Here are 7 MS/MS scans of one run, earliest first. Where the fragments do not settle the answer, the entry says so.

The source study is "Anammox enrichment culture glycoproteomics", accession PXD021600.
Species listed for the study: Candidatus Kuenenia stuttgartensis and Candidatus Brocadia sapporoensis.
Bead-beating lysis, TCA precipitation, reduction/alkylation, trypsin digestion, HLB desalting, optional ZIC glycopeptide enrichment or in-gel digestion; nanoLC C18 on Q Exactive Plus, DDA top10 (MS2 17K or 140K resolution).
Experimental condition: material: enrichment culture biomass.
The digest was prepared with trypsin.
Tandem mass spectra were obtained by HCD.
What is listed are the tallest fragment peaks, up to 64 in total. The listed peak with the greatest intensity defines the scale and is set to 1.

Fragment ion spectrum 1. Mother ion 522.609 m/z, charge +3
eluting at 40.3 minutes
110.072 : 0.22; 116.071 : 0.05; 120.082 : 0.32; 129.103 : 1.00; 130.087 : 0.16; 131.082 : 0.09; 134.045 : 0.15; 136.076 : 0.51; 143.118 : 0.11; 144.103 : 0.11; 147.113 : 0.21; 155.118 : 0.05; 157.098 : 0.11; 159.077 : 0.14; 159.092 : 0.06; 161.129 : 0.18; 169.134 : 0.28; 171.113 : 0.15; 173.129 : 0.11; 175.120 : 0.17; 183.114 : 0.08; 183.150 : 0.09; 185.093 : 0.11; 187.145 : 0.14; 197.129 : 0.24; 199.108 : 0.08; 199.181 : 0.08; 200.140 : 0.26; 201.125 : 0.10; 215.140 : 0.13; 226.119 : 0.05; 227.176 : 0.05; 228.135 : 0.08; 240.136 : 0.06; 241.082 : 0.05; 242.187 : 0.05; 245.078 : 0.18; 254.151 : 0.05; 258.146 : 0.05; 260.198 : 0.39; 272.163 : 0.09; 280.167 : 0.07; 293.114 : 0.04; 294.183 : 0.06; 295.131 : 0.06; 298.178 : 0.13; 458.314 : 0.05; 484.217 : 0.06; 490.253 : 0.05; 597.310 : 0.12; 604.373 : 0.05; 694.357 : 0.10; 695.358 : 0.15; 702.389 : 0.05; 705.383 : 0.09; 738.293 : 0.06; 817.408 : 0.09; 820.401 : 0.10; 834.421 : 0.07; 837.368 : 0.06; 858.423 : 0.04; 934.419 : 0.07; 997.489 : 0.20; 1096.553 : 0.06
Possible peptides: no reliable match
Neutral mass: 1564.805 Da

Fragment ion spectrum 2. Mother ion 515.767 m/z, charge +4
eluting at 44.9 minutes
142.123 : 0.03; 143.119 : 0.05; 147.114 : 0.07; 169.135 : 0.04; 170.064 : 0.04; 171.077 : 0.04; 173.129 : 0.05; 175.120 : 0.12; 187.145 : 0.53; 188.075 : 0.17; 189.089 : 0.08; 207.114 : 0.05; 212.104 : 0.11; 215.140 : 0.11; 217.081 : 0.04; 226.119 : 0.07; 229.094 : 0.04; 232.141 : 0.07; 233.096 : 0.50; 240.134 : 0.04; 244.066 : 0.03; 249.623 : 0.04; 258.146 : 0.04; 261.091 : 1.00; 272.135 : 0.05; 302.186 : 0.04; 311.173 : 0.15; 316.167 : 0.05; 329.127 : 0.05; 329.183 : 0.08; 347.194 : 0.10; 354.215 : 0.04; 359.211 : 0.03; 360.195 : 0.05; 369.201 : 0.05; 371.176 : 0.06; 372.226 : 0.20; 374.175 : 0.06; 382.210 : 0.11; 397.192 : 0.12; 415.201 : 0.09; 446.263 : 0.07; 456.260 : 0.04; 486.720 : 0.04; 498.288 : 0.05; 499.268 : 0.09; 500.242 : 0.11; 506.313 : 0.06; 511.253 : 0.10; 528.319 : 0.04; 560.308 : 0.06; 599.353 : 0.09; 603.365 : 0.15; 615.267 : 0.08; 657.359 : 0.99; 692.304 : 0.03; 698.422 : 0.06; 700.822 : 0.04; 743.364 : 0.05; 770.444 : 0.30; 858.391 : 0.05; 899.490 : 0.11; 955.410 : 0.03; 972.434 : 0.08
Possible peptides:
- SEEKKGMDAELTHPAIFR as its M+1 isotope - 0.50
- anything else - 0.50
Neutral mass: 2059.039 Da (M+1 peak)
Interpreted peaks: {"y1": 175.120, "a2": 189.089, "b2": 217.081, "y5^2": 302.186, "y4": 506.313, "y5": 603.365}

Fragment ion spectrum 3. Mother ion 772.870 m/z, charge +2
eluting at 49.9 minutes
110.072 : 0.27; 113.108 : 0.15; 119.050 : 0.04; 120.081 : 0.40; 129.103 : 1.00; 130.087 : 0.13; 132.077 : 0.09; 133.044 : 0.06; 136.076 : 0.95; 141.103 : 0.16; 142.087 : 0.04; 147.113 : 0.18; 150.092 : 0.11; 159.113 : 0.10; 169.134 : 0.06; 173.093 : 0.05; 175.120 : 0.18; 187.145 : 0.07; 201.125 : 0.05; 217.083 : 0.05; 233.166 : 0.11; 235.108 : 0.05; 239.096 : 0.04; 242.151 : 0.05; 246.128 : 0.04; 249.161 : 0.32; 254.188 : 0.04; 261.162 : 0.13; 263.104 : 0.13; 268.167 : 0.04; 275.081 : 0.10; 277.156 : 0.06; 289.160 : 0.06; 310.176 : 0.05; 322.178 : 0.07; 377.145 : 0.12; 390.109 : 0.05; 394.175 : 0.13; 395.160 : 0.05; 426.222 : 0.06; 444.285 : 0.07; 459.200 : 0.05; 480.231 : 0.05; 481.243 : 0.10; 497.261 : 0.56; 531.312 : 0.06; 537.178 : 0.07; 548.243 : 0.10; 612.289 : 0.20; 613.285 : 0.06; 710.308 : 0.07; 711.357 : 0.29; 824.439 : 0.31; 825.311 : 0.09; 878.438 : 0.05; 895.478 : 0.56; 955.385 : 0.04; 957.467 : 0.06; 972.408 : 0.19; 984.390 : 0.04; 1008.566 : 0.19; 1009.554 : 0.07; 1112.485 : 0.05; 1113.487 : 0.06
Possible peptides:
- FN(deam)NC(cam)LAIVDAHNR - 0.95
Molecular formula: C65H101N21O21S
Cleavages seen: 11 of 12
Protein's organism: Kuenenia stuttgartiensis
Neutral mass: 1543.725 Da
Interpreted peaks: {"immonium H": 110.072, "immonium F": 120.081, "immonium C(cam)": 133.044, "y1": 175.120, "a2": 235.108, "b2": 263.104, "y2": 289.160, "b3": 377.145, "internal-N(deam)NC(cam)": 390.109, "y3": 426.222, "y4-NH3": 480.231, "y4": 497.261, "b4": 537.178, "y5": 612.289, "y6": 711.357, "y7": 824.439, "y8": 895.478, "y9": 1008.566}

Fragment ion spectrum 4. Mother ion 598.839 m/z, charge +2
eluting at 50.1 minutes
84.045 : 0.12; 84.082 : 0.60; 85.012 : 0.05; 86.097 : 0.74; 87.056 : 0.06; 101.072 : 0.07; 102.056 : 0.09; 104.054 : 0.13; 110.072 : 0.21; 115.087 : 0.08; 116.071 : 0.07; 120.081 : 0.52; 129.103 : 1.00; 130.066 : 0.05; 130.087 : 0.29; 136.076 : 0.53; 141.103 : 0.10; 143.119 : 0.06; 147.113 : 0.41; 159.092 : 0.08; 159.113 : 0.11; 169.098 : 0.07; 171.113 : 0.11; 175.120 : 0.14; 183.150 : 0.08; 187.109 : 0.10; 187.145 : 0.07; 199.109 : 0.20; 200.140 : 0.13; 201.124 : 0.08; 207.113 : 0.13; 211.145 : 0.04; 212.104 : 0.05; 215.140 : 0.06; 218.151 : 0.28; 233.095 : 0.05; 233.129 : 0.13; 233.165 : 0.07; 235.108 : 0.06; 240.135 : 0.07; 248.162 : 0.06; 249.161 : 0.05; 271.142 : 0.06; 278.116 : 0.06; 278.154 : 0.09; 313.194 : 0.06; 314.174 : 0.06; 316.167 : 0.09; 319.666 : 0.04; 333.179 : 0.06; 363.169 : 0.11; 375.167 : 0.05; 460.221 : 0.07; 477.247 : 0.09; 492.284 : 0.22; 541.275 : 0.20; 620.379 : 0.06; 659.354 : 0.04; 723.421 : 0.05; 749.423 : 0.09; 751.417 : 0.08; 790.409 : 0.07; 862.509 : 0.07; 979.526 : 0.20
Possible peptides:
- (fo)-RDIQPILDAK - 0.40
- (fo)-RDLQPIIDAK - 0.40
- anything else - 0.20
The I/L forms fit the peaks equally well.
Neutral mass: 1195.663 Da
Interpreted peaks (best match): {"immonium Q-NH3": 84.045, "immonium K-NH3": 84.082, "immonium L/I": 86.097, "immonium Q": 101.072, "y1-H2O": 129.103, "y1-NH3": 130.087, "y1": 147.113, "y2-H2O": 200.140, "y2-NH3": 201.124, "y2": 218.151, "b5^2": 319.666, "y3": 333.179, "b4": 541.275, "a6": 723.421, "b6": 751.417, "b8": 979.526}

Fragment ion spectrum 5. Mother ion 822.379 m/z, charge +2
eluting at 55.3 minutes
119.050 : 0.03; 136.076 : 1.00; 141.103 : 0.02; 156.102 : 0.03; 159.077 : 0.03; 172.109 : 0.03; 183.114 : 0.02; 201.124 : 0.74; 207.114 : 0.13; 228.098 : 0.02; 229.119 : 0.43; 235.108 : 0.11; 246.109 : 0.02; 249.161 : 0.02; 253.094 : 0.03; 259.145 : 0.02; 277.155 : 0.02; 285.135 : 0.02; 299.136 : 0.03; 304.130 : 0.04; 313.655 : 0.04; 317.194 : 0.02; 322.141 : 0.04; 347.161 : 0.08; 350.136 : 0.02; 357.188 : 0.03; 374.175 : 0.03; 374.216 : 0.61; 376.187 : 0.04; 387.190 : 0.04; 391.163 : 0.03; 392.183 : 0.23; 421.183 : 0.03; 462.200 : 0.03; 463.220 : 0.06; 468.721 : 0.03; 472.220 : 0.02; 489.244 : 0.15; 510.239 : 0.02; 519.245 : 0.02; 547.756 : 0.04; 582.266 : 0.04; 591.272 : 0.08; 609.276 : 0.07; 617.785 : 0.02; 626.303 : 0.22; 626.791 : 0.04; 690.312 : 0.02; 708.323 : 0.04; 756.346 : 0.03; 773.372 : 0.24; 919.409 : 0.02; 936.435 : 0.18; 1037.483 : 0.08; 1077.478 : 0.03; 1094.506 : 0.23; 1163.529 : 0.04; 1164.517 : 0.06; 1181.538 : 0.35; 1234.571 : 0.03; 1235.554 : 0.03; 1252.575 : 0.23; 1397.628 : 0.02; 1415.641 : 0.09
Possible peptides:
- DIYASGTYFHDGGAR(me) - 0.90
Molecular formula: C73H102N20O24
Cleavages seen: 11 of 14
Neutral mass: 1642.743 Da
Interpreted peaks: {"immonium Y": 136.076, "internal-AS": 159.077, "y1-NH3": 172.109, "a2": 201.124, "internal-YA-CO": 207.114, "internal-SGT-H2O": 228.098, "b2": 229.119, "internal-YA": 235.108, "internal-SGT": 246.109, "internal-IY-CO": 249.161, "internal-HD": 253.094, "internal-IY": 277.155, "internal-FH": 285.135, "internal-YAS-H2O": 304.130, "y3": 317.194, "internal-YAS": 322.141, "y4-NH3": 357.188, "b3-H2O": 374.175, "y4": 374.216, "y7^2": 387.190, "b3": 392.183, "b4": 463.220, "y8^2": 468.721, "y5-NH3": 472.220, "y5": 489.244, "y9-H2O^2": 510.239, "y9^2": 519.245, "y10^2": 547.756, "y11-H2O^2": 582.266, "y11^2": 591.272, "y6-NH3": 609.276, "y12-H2O^2": 617.785, "y6": 626.303, "y12^2": 626.791, "b7-H2O": 690.312, "b7": 708.323, "y7-NH3": 756.346, "y7": 773.372, "y8-NH3": 919.409, "y8": 936.435, "y9": 1037.483, "y10-NH3": 1077.478, "y10": 1094.506, "y11-H2O": 1163.529, "y11-NH3": 1164.517, "y11": 1181.538, "y12-H2O": 1234.571, "y12-NH3": 1235.554, "y12": 1252.575, "y13-H2O": 1397.628, "y13": 1415.641}

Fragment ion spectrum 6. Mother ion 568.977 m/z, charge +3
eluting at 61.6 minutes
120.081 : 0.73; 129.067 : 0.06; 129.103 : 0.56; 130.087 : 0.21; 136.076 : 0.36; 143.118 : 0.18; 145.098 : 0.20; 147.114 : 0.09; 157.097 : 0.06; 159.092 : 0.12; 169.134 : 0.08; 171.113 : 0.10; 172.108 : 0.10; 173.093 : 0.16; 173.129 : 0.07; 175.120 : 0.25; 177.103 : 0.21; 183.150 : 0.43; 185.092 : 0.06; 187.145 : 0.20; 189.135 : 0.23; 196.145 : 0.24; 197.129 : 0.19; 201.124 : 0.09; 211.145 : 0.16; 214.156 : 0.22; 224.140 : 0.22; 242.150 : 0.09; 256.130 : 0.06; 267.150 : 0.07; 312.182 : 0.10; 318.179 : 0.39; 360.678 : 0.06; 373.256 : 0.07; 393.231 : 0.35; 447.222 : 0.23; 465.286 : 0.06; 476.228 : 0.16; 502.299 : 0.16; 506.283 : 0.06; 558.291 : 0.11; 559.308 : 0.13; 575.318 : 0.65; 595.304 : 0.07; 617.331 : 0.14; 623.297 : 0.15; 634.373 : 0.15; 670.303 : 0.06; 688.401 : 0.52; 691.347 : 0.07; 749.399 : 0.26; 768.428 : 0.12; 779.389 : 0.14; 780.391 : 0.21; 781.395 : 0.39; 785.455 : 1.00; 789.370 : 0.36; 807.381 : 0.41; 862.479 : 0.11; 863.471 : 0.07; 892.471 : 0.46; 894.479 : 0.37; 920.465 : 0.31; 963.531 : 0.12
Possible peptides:
- GFDRFPSLPLKEER(me) - 0.55
- GFDRFPSLPLKEE(me)R - 0.35
- anything else - 0.10
Same sequence; the site is what is uncertain.
Protein's organism: Kuenenia stuttgartiensis
Neutral mass: 1703.909 Da
Interpreted peaks (best match): {"immonium F": 120.081, "internal-PS-CO": 157.097, "y1-NH3": 172.108, "internal-SL-CO": 173.129, "a2": 177.103, "internal-LP-CO": 183.150, "internal-PS": 185.092, "y1": 189.135, "internal-SL": 201.124, "internal-LP": 211.145, "y2": 318.179, "b6^2": 360.678, "y6^2": 393.231, "y3": 447.222, "b4": 476.228, "y4-NH3": 558.291, "y4": 575.318, "a5": 595.304, "b5": 623.297, "y5": 688.401, "y6-NH3": 768.428, "a7": 779.389, "y6": 785.455, "b7-H2O": 789.370, "b7": 807.381, "a8": 892.471, "b8": 920.465}

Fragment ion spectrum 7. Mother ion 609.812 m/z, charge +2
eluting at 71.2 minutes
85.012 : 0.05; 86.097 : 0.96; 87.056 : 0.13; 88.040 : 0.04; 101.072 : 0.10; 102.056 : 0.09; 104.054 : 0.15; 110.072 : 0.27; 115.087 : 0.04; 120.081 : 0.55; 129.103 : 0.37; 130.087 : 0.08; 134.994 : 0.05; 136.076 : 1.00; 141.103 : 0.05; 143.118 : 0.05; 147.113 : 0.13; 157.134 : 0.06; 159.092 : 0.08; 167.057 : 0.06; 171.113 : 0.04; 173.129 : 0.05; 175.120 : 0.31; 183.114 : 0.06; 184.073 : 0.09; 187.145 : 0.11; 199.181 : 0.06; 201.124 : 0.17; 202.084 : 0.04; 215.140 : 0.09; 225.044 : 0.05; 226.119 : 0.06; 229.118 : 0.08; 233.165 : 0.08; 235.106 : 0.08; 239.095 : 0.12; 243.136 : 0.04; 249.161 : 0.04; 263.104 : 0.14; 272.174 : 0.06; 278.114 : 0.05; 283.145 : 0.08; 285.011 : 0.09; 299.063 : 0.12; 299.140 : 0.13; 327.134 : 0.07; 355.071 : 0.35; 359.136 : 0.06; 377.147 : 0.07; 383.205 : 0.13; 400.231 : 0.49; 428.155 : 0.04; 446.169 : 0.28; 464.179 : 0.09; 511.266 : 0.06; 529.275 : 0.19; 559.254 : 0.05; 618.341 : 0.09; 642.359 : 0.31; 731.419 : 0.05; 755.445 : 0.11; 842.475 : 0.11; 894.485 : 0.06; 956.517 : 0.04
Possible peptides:
- (fo)-AYNSLLEPQR - 0.85
- anything else - 0.15
Molecular formula: C53H83N15O18
Cleavages seen: 7 of 9
Protein's organism: Kuenenia stuttgartiensis
Neutral mass: 1217.609 Da
Interpreted peaks: {"immonium L/I": 86.097, "immonium N": 87.056, "immonium Q": 101.072, "immonium E": 102.056, "immonium Y": 136.076, "internal-SL-CO": 173.129, "y1": 175.120, "internal-SL-H2O": 183.114, "internal-NS-H2O": 184.073, "internal-SL": 201.124, "internal-NS": 202.084, "internal-LE-CO": 215.140, "internal-PQ": 226.119, "a2": 235.106, "internal-LE": 243.136, "b2": 263.104, "internal-YN": 278.114, "b3-H2O": 359.136, "b3": 377.147, "y3-NH3": 383.205, "y3": 400.231, "b4-H2O": 446.169, "b4": 464.179, "y4-H2O": 511.266, "y4": 529.275, "b5-H2O": 559.254, "y5": 642.359, "y6": 755.445, "y7": 842.475, "y8": 956.517}